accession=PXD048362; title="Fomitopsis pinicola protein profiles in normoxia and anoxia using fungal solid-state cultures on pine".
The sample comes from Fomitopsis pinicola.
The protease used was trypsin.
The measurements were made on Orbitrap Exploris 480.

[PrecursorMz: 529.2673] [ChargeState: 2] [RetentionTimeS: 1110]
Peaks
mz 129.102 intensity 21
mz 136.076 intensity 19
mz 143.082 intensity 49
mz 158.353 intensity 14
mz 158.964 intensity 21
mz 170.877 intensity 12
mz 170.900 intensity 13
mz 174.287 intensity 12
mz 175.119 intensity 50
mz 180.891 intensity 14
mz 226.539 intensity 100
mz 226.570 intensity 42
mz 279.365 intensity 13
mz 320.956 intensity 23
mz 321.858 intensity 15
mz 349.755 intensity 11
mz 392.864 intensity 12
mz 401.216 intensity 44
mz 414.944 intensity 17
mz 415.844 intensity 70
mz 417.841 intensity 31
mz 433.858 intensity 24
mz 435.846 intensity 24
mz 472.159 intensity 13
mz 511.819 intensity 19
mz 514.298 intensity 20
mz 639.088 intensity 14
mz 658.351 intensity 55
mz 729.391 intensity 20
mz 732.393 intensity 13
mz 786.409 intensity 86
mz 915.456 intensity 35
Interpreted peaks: 175.119 (y1+ +R); 401.216 (y3+ +PE); 514.298 (y4+ +L); 658.351 (y6+ +GS); 729.391 (y7+ +A); 786.409 (y8+ +G); 915.456 (y9+ +E); 143.082 (b2+ +AA)
First choice: AAEGAGSLPER
Confidence in the match: confident, 99%
Modifications: none | Chemical formula: C43H72N14O17 | Explained intensity: 39% | Bond coverage: 7 of 10 | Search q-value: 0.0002 | Neutral mass: 1056.520 Da | Order not fixed by the main ion series: G6-S7, P9-E10